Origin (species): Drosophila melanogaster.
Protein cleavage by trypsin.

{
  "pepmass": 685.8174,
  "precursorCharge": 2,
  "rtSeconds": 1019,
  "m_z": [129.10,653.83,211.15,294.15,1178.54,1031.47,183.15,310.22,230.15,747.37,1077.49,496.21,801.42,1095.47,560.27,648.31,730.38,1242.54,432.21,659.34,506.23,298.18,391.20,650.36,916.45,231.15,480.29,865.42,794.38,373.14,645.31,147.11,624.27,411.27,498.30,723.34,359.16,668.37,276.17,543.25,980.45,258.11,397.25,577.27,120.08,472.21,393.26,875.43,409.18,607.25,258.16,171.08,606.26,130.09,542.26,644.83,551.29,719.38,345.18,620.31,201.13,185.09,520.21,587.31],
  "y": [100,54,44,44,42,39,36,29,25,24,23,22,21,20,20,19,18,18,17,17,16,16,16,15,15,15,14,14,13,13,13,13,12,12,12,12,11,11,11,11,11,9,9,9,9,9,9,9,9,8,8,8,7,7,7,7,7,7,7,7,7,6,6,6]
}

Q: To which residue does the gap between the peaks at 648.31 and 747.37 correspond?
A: A difference of 99.06 is observed; it matches valine (V), residue mass 99.07.

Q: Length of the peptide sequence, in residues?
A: 12 amino acid residues.

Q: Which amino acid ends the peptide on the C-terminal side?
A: K (lysine).

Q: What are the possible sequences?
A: KFDDAAVQSDM[Oxidation]K (99%)

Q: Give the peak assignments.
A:
- 147.11: y1 +K
- 294.15: y2 +M[Oxidation]
- 409.18: y3 +D
- 496.21: y4 +S
- 624.27: y5 +Q
- 723.34: y6 +V
- 794.38: y7 +A
- 865.42: y8 +A
- 980.45: y9 +D
- 1095.47: y10 +D
- 1242.54: y11 +F
- 276.17: b2 +KF
- 391.20: b3 +D
- 506.23: b4 +D
- 577.27: b5 +A
- 648.31: b6 +A
- 747.37: b7 +V
- 875.43: b8 +Q
- 1077.49: b10 +SD
- 129.10: y1-H2O
- 130.09: y1-NH3
- 230.15: y2-CH4SO
- 432.21: y4-CH4SO
- 560.27: y5-CH4SO
- 606.26: y5-H2O
- 607.25: y5-NH3
- 659.34: y6-CH4SO
- 730.38: y7-CH4SO
- 801.42: y8-CH4SO
- 916.45: y9-CH4SO
- 1031.47: y10-CH4SO
- 1178.54: y11-CH4SO
- 258.16: b2-H2O
- 620.31: a6
- 719.38: a7
- 653.83: prec-CH4SO++
- 258.11: internal DAA
- 373.14: internal DDAA
- 120.08: F immonium

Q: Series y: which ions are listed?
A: y1, y2, y3, y4, y5, y6, y7, y8, y9, y10 and y11.

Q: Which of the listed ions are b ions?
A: b2, b3, b4, b5, b6, b7, b8 and b10.

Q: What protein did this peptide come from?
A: Heat shock 70 kDa protein cognate 4 (Hsc70-4, P11147), residues 77 to 88.